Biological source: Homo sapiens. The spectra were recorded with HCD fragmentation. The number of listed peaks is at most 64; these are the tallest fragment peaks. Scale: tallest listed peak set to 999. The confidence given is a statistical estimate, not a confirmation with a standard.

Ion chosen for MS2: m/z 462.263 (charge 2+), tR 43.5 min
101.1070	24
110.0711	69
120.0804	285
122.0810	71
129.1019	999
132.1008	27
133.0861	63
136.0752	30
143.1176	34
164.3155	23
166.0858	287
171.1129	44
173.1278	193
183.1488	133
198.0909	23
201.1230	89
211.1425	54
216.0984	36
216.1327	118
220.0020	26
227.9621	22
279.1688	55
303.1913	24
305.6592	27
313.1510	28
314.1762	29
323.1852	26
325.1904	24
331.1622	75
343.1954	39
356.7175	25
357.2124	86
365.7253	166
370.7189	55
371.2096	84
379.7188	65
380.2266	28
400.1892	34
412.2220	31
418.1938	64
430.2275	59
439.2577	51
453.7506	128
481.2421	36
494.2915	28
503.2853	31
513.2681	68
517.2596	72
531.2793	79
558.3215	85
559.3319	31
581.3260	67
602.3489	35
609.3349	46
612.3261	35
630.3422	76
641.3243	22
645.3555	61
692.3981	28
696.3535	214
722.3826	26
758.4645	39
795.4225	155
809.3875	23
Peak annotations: a1 = 101.11, imm(F) = 120.08, y1 = 166.09, b2-NH3 = 211.14, y2 = 279.17, int DSK-H2O = 313.15, b6-H2O^2 = 314.18, int DSK = 331.16, b3 = 343.20, b7-H2O^2 = 370.72, b7-NH3^2 = 371.21, b7^2 = 379.72, b4-H2O = 412.22, int DSKS = 418.19, b4 = 430.23, precursor-NH3^2 = 453.75, y4 = 494.29, b5 = 558.32, y5 = 581.33, b6 = 645.36, y6 = 696.35, y7 = 795.42
Putative peptide: KVDSKSLF
Estimated confidence: 99%
Mods: none; Elemental formula: C42H70N10O13; Explained intensity: 39%; Source protein: Carbamoyl-phosphate synthase [ammonia], mitochondrial (CPS1, P31327); Precursor neutral mass: 922.511 Da; Order not shown by the fragments: none